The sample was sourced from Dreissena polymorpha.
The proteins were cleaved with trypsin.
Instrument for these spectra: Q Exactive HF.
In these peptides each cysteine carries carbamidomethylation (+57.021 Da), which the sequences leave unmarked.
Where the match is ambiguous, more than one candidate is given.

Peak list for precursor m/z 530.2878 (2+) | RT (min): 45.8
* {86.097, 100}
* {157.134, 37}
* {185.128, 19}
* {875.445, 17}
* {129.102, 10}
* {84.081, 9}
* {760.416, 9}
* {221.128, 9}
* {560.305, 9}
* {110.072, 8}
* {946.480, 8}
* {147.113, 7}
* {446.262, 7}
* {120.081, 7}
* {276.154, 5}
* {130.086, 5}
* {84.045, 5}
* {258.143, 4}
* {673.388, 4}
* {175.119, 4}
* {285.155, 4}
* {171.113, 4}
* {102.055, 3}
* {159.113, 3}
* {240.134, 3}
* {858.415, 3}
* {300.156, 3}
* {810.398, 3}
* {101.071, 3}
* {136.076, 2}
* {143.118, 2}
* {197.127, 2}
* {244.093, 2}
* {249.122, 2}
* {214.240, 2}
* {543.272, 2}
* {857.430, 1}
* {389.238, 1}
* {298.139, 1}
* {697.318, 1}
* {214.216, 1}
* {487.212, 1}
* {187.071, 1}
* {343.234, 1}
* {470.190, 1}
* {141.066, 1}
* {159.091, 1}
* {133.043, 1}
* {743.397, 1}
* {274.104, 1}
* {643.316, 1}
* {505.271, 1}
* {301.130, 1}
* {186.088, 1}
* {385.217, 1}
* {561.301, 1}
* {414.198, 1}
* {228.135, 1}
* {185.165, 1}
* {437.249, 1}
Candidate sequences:
  LADSLNGLEK	near certain, 99%
Modified residues: none
Explained intensity: 80%
Backbone bonds with an ion: 9 of 9
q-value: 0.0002
Observed mass: 1058.561 Da
Assignments: immonium L/I 86.097 | a2 157.134 | b2 185.128 | y8 875.445 | y1-H2O 129.102 | immonium K-NH3 84.081 | y7 760.416 | y5 560.305 | y9 946.480 | y1 147.113 | y4 446.262 | y2 276.154 | y1-NH3 130.086 | immonium E-H2O 84.045 | y2-H2O 258.143 | y6 673.388 | internal-LNG 285.155 | internal-GL 171.113 | immonium E 102.055 | y8-NH3 858.415 | b3 300.156 | internal-GL-CO 143.118 | y5-NH3 543.272 | y8-H2O 857.430 | y3 389.238 | internal-AD 187.071 | y7-NH3 743.397 | internal-ADS 274.104 | internal-NGLE 414.198 | internal-LN 228.135